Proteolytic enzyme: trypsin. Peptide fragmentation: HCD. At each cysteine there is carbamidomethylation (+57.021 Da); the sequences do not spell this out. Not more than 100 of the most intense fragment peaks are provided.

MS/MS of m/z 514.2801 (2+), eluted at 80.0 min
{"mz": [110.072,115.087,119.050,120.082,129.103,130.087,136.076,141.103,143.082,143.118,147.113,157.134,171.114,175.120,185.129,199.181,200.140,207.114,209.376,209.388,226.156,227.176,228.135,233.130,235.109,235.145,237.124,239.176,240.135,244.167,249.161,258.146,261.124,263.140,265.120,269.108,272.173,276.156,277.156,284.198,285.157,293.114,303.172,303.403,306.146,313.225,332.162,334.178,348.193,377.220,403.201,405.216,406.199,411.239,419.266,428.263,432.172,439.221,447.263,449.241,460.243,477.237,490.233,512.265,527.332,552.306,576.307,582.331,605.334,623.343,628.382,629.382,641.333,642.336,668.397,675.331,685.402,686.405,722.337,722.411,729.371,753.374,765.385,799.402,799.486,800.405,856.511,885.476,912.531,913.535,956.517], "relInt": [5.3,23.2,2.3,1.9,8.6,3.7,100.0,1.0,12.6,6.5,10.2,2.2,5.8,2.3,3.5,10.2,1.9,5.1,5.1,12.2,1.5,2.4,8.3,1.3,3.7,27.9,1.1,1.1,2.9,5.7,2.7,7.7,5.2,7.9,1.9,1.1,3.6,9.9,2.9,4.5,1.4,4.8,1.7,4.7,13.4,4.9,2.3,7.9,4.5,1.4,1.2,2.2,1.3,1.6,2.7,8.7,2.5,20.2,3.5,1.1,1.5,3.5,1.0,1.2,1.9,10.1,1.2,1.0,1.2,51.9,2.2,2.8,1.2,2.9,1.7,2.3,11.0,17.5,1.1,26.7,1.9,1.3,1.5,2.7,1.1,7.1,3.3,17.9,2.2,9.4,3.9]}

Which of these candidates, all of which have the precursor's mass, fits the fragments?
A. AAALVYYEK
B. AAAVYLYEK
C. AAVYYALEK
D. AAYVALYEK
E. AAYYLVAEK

Answer: D, AAYVALYEK.

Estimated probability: 0.99
Matched peaks: 115.087 = a2, 129.103 = y1-H2O, 130.087 = y1-NH3, 136.076 = imm. Y, 143.082 = b2, 143.118 = VA-CO internal, 147.113 = y1, 157.134 = AL-CO internal, 171.114 = VA internal, 185.129 = AL internal, 207.114 = AY-CO internal, 235.109 = AY internal, 235.145 = YV-CO internal, 249.161 = LY-CO internal, 258.146 = y2-H2O, 263.140 = YV internal, 265.120 = YE-CO internal, 276.156 = y2, 277.156 = LY internal, 284.198 = VAL internal, 293.114 = YE internal, 303.172 = y5-H2O++, 306.146 = b3, 334.178 = AYV internal, 348.193 = ALY internal, 377.220 = a4, 405.216 = b4, 406.199 = LYE internal, 439.221 = y3, 447.263 = YVAL internal, 477.237 = ALYE internal, 552.306 = y4, 605.334 = y5-H2O, 623.343 = y5, 722.411 = y6, 885.476 = y7, 956.517 = y8